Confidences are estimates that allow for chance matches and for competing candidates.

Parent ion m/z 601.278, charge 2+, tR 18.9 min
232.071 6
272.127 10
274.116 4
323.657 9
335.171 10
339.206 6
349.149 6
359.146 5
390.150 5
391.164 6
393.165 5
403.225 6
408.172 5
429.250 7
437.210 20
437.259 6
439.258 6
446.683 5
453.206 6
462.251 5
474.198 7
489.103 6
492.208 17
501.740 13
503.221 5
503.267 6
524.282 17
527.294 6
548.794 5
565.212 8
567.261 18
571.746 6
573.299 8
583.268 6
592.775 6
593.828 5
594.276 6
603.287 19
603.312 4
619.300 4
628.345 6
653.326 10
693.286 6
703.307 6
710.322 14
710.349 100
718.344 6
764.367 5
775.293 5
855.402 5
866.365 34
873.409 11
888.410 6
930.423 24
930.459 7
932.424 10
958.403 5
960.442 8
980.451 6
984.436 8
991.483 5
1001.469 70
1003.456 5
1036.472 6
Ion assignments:
- y4, 524.282
- y5 +E, 653.326
- y6 +G, 710.349
- y7 +Y, 873.409
- y7++, 437.210
- y8 +G, 930.423
- y9 +A, 1001.469
- b3 +AEA, 272.127
- b5 +GY, 492.208
- y7-H2O, 855.402
- y9-NH3, 984.436
- b5-H2O, 474.198
- internal AGYG, 349.149
ID: AEAGYGESYVR
Confidence: confident, 99%
Elemental formula: C52H76N14O19
Calculated mass: 1200.5411 Da
Intensity explained: 45%
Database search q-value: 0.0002
Neutral mass: 1200.541 Da
Specificity: one end was not made by the enzyme
Order taken from the database: A1-E2, S8-R11

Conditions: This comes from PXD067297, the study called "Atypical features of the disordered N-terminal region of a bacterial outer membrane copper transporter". The sample material stems from Caulobacter vibrioides NA1000. Conditions of this sample: strain: NA1000; medium: PYE. Protein cleavage by trypsin. Note that the instrument was timsTOF Pro.